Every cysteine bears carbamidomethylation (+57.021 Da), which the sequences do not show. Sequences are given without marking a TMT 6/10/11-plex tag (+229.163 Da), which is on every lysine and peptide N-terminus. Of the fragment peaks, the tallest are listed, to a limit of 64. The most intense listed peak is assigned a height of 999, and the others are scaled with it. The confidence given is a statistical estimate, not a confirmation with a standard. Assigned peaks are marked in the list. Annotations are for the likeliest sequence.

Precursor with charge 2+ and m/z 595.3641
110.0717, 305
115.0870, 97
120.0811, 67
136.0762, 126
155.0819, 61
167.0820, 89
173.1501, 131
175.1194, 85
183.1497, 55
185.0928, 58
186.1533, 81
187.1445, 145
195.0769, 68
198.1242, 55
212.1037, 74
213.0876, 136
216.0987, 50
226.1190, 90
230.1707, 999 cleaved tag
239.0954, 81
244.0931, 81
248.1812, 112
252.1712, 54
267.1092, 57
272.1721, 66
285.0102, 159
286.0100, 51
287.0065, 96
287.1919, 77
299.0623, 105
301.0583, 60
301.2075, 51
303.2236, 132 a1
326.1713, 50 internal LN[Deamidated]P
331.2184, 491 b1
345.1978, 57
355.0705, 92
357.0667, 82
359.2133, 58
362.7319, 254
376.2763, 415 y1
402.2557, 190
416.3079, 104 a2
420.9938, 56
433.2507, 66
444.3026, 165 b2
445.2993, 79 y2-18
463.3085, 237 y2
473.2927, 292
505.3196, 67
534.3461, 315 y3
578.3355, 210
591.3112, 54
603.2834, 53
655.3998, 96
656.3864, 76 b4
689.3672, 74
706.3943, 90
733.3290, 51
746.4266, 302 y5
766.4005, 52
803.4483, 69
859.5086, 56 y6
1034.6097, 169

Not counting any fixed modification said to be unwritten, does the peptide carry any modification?
Yes, specifically deamidation on N3.

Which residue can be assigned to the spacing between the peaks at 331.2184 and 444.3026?
A difference of 113.0842 is observed; it matches leucine or isoleucine (L/I), residue mass 113.0841.

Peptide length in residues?
Residues: 7.

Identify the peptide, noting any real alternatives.
TLN[Deamidated]PASK
Match probability: 0.95
Lower-ranked matches: none in contention

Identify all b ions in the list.
b1, b2 and b4.

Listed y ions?
y1, y2, y3, y5 and y6.

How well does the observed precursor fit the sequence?
Error in ppm: +1.4 (calculated m/z 595.3633).

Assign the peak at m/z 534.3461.
The peak at m/z 534.3461 is the ion y3, which here means the last 3 residues (ASK), charge 1+.